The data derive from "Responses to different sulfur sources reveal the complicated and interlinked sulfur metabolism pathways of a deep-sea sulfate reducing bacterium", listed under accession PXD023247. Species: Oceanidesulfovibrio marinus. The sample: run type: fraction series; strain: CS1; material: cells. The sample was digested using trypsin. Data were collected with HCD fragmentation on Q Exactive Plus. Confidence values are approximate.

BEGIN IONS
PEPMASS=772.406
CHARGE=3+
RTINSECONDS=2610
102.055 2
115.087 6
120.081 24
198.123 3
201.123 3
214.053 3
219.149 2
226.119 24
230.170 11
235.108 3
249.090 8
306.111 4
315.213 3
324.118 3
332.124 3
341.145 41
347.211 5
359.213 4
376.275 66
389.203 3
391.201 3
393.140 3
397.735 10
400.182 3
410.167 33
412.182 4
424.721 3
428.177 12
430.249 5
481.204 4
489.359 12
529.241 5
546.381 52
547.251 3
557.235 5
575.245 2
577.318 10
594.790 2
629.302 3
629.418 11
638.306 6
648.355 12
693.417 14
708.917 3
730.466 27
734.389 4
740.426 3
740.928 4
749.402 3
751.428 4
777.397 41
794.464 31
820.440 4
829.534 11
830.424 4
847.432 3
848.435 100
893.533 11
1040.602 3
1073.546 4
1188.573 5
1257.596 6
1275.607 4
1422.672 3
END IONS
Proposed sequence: [+229.1629]-EAFAEAPQDSFVTM[+15.9949]GIK[+229.1629]
Probability: 0.99
Chemical formula: C98[13C]8H165N21[15N]2O32S; Calculated monoisotopic mass: 2314.1921 Da; Bond coverage: 15 of 16; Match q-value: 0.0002; Precursor neutral mass: 2314.196 Da; Order not fixed by the main ion series: P7-Q8
Labelled peaks: {"y1": 376.275, "y2": 489.359, "y3": 546.381, "y4": 693.417, "y4++": 347.211, "y5": 794.464, "y5++": 397.735, "y6": 893.533, "y7": 1040.602, "y11++": 734.389, "b1": 359.213, "b2": 430.249, "b3": 577.318, "b4": 648.355, "b5": 777.397, "b6": 848.435, "b8": 1073.546, "b9": 1188.573, "b10": 1275.607, "b11": 1422.672, "y4-CH4SO": 629.418, "y4-CH4SO++": 315.213, "y5-CH4SO": 730.466, "y6-CH4SO": 829.534, "b6-H2O": 830.424, "b10-H2O": 1257.596, "a5": 749.402, "a6": 820.440, "int. PQ-CO": 198.123, "int. VT": 201.123, "int. PQ": 226.119, "int. SF": 235.108, "int. TM[+15.9949]": 249.090, "int. TM[+15.9949]G": 306.111, "int. PQD": 341.145, "int. APQD": 412.182, "int. PQDS": 428.177, "int. PQDSF": 575.245, "imm. E": 102.055, "imm. F": 120.081, "cleaved tag": 230.170}